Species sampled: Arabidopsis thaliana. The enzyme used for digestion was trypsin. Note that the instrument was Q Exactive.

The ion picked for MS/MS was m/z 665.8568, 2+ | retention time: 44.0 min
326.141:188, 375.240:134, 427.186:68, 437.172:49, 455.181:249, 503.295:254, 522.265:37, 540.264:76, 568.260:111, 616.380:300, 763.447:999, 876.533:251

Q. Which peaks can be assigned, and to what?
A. 375.240 y3 +SIR, 503.295 y4 +Q, 616.380 y5 +I, 763.447 y6 +F, 876.533 y7 +I, 455.181 b4, 568.260 b5 +I, 437.172 b4-H2O, 427.186 a4, 540.264 a5

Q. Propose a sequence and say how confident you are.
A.
1) [Gln->pyro-Glu]-QVDEIFIQSIR | 0.99

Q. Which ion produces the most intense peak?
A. At m/z 763.447 the ion is y6, which denotes the last 6 residues (FIQSIR), charge 1+.

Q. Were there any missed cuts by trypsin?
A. Zero.

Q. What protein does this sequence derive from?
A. GMP synthase [glutamine-hydrolyzing] (At1g63660, Q9CAD1), residues 435 to 445 (not unique: other genes encoding it, 3).

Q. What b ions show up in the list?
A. b4 and b5.